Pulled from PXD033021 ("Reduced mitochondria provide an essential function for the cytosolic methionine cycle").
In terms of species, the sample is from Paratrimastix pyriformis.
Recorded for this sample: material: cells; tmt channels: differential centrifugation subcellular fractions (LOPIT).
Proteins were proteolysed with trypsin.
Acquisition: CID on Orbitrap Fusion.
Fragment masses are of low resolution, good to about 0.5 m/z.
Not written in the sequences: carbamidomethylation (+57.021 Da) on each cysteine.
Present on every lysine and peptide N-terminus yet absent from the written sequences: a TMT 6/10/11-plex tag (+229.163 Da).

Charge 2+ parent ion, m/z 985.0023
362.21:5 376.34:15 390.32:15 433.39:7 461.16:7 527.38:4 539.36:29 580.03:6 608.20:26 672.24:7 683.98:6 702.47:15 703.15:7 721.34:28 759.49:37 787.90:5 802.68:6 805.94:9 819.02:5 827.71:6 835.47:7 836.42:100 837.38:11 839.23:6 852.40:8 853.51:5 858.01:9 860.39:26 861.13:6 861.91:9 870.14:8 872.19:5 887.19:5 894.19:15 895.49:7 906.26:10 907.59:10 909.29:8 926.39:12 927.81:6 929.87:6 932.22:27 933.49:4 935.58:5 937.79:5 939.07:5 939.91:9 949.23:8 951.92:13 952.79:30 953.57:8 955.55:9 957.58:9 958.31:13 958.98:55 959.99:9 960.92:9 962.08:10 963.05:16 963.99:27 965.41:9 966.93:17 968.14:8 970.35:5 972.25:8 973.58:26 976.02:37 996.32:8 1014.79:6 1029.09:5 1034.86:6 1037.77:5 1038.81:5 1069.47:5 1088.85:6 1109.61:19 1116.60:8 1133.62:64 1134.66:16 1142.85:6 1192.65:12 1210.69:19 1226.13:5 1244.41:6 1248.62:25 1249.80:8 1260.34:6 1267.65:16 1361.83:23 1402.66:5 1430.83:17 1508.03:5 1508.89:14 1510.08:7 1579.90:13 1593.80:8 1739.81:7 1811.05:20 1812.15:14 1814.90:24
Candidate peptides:
1. CAFLDCLTGYYK | almost certain, 99%
PTMs: only the fixed ones; Calculated mass: 1967.9891 Da; Precursor mass error: +0.5 ppm; Bonds covered: 11 of 11; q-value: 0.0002; Taxon: Paratrimastix pyriformis; Measured neutral mass: 1967.990 Da; Residues whose order the peaks leave open: none
Labelled peaks: [(362.21, "a1"), (376.34, "y1"), (390.32, "b1"), (433.39, "a2"), (461.16, "b2"), (539.36, "y2"), (608.20, "b3"), (702.47, "y3"), (721.34, "b4"), (759.49, "y4"), (836.42, "b5"), (837.38, "b5 isotope"), (860.39, "y5"), (955.55, "y6-H2O"), (973.58, "y6"), (976.02, "precursor-H2O++"), (1109.61, "b7"), (1116.60, "y7-NH3"), (1133.62, "y7"), (1134.66, "y7 isotope"), (1192.65, "b8-H2O"), (1210.69, "b8"), (1248.62, "y8"), (1249.80, "y8 isotope"), (1267.65, "b9"), (1361.83, "y9"), (1402.66, "a10"), (1430.83, "b10"), (1508.89, "y10"), (1510.08, "y10 isotope"), (1579.90, "y11"), (1593.80, "b11")]